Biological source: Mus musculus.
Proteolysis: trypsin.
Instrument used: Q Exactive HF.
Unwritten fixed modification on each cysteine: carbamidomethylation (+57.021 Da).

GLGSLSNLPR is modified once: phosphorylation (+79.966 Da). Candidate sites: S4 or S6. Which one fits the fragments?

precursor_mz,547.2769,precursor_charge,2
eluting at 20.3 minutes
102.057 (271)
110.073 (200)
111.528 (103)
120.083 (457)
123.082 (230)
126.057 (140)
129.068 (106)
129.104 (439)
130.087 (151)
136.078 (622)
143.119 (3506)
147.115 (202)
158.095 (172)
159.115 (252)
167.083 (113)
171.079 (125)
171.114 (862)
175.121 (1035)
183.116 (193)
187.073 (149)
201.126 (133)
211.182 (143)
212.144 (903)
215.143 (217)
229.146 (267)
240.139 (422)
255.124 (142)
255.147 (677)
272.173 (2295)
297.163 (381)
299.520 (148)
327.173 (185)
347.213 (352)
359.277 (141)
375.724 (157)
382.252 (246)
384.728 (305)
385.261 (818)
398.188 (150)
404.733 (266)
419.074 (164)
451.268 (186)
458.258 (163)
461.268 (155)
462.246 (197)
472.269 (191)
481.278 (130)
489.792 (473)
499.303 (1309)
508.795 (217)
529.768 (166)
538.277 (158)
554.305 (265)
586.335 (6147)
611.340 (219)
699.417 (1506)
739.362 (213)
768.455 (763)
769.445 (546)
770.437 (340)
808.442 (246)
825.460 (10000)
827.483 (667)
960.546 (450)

The peptide is GLGS(ph)LSNLPR; the site is S4. Localization to S4 is in line with y5 at 586.335 and y6 at 699.417; localization to S6 is not.

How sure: 99%
What each peak is: 143.119 = a2 | 158.095 = y1-NH3 | 171.114 = b2 | 175.121 = y1 | 183.116 = int LS-H2O | 201.126 = int LS | 255.147 = y2-NH3 | 272.173 = y2 | 384.728 = y7-H3PO4 2+ | 385.261 = y3 | 499.303 = y4 | 538.277 = parent-H2O 2+ | 586.335 = y5 | 699.417 = y6 | 825.460 = y8-H3PO4